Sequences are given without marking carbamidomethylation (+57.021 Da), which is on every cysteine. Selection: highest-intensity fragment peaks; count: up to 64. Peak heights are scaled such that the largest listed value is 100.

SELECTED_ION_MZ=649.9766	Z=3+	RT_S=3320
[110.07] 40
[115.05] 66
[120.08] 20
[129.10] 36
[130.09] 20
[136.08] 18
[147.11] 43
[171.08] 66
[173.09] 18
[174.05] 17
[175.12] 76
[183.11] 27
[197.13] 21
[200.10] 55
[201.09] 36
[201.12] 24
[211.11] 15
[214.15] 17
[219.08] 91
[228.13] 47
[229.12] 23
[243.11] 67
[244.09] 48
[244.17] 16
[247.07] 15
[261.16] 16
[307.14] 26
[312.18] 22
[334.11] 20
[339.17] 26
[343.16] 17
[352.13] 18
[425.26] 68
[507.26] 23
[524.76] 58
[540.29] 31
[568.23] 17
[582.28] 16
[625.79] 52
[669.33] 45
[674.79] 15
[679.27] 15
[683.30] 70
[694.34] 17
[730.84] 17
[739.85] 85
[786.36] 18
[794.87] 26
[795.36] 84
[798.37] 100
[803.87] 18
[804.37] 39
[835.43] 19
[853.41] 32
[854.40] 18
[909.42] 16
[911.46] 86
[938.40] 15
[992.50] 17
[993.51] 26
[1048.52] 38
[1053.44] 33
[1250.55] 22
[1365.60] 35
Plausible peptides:
  [Carbamyl]-AQVQLDSDHLEEDIHR | 0.99
PTMs: carbamylation on the N-terminus; Chemical formula: C80H126N26O31; Calculated mass: 1946.9082 Da; Share of listed intensity explained: 55%; Cleavages seen: 15 of 15; From protein: Neurofilament medium polypeptide (NEFM, P07197); Residues: 169-184; Protein's organism: Homo sapiens
Peak identities: immonium H at 110.07, b1 at 115.05, y1 at 175.12, int. LD-CO at 201.12, int. QV at 228.13, int. LD at 229.12, b2 at 243.11, y2 at 312.18, y3 at 425.26, y8++ at 524.76, y4 at 540.29, y9++ at 582.28, y10++ at 625.79, y5 at 669.33, y11-NH3++ at 674.79, y11++ at 683.30, y12-H2O++ at 730.84, y12++ at 739.85, y13-H2O++ at 794.87, y13-NH3++ at 795.36, y6 at 798.37, y13++ at 803.87, y14++ at 853.41, y7 at 911.46, y8 at 1048.52, y11 at 1365.60

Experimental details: Material from Homo sapiens was analysed. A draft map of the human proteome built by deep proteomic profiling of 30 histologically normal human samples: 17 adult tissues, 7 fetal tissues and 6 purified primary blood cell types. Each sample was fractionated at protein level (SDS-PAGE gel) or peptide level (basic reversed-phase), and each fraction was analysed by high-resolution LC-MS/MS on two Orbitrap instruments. Sample details: clinical group: histologically normal; time: adult; material: spinal cord; extract: basic reversed-phase peptide fractionation; method: basic reversed-phase fractionation, LTQ Orbitrap Elite; fraction: 16. The digest was prepared with trypsin. Fragmentation by HCD.